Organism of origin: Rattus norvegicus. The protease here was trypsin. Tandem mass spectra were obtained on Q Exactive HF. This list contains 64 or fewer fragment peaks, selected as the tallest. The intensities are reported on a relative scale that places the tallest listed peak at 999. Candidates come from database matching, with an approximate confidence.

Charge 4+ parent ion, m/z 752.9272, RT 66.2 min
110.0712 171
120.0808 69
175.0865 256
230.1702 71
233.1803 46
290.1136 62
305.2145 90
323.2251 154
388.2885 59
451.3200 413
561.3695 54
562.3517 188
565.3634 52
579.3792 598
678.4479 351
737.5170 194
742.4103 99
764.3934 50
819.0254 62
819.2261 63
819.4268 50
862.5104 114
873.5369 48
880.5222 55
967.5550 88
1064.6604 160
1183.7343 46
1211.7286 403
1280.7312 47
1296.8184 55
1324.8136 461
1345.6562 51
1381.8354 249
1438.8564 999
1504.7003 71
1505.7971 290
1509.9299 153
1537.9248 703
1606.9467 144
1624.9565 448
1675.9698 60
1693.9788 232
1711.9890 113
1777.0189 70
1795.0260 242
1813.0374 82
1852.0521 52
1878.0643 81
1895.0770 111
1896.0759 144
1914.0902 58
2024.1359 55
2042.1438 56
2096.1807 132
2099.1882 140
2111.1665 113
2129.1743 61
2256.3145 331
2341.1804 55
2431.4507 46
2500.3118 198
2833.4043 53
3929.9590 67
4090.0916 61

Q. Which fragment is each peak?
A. 451.3200 is y1, 579.3792 is y2, 678.4479 is y3, 880.5222 is y4, 967.5550 is y5, 737.5170 is b1, 1064.6604 is b4, 1211.7286 is b5, 1324.8136 is b6, 1381.8354 is b7, 1438.8564 is b8, 1537.9248 is b9, 1624.9565 is b10, 1711.9890 is b11, 1813.0374 is b12, 1914.0902 is b13, 2042.1438 is b14, 2129.1743 is b15, 561.3695 is y2-H2O, 562.3517 is y2-NH3, 862.5104 is y4-H2O, 1606.9467 is b10-H2O, 1693.9788 is b11-H2O, 1795.0260 is b12-H2O, 1896.0759 is b13-H2O, 2024.1359 is b14-H2O, 2111.1665 is b15-H2O, 1183.7343 is a5, 1296.8184 is a6, 1509.9299 is a9, 290.1136 is int(SW[+15.9949]), 120.0808 is imm F, 305.2145 is whole tag

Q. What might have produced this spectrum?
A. [+304.2071]-K[+304.2071]PTEFIGGVSSTTQSW[+15.9949]VQK[+304.2071]
Probability: 0.90
Alternative assignments: n/a

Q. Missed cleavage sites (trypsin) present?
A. None present.